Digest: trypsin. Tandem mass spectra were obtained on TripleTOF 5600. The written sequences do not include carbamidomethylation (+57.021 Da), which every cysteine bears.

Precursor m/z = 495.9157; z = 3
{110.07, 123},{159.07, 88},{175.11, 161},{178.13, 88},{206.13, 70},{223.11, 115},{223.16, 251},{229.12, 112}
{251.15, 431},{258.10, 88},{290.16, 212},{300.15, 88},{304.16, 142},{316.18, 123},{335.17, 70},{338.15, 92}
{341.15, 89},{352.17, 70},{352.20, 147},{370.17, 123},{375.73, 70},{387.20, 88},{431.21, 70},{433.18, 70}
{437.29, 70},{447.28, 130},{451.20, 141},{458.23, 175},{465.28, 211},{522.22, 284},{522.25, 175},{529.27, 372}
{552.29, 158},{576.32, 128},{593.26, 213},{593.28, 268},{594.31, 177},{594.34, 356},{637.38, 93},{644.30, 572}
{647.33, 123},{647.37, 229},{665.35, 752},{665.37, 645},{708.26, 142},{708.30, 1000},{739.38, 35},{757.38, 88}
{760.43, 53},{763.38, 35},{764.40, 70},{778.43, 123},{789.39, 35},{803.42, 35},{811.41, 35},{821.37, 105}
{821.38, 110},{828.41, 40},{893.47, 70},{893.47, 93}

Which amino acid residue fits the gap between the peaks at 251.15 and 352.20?
The separation is 101.05, consistent with threonine (T) at residue mass 101.05.

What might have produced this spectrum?
HLTIEAIDAAM[Oxidation]ER, secure, 99%

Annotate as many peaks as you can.
110.07,imm. H
223.16,a2
251.15,b2
304.16,y2
352.20,b3
387.20,y3-CH4SO
433.18,y3-H2O
437.29,a4
447.28,b4-H2O
451.20,y3
458.23,y4-CH4SO
465.28,b4
522.22,y4
529.27,y5-CH4SO
576.32,b5-H2O
593.28,y5
644.30,y6-CH4SO
665.37,b6
708.30,y6
760.43,b7-H2O
821.38,y7
893.47,b8